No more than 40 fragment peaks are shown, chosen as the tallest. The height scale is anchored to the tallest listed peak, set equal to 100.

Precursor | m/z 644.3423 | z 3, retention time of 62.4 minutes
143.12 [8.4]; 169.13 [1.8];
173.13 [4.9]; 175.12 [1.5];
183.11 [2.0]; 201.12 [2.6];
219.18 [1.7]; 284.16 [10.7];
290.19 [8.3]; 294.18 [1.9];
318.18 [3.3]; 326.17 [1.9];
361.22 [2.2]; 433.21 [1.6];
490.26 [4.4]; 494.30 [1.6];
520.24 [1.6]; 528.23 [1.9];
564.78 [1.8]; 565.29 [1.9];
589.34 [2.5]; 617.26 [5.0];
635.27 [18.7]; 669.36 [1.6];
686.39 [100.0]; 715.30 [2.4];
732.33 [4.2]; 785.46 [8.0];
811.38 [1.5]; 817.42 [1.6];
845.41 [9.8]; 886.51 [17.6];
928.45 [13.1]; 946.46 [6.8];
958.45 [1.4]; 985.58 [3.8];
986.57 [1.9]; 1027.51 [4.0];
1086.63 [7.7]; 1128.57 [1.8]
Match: [Carbamidomethyl]-LFDSDPITVTVPVEVSR [medium, 75%]
Fragment assignments: 143.12 [a1], 173.13 [TV-CO internal], 175.12 [y1], 183.11 [TV-H2O internal], 201.12 [TV internal], 290.19 [a2], 318.18 [b2], 326.17 [DPI internal], 361.22 [y3], 433.21 [b3], 490.26 [y4], 520.24 [b4], 589.34 [y5], 617.26 [b5-H2O], 635.27 [b5], 669.36 [y6-NH3], 686.39 [y6], 732.33 [b6], 785.46 [y7], 817.42 [a7], 845.41 [b7], 886.51 [y8], 928.45 [b8-H2O], 946.46 [b8], 985.58 [y9], 1027.51 [b9-H2O], 1086.63 [y10], 1128.57 [b10-H2O]

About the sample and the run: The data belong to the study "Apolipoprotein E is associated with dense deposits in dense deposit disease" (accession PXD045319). Organism of origin: Homo sapiens. Recorded for this sample: material: laser-microdissected glomeruli (FFPE kidney biopsy); clinical group: dense deposit disease. Proteolysis: trypsin.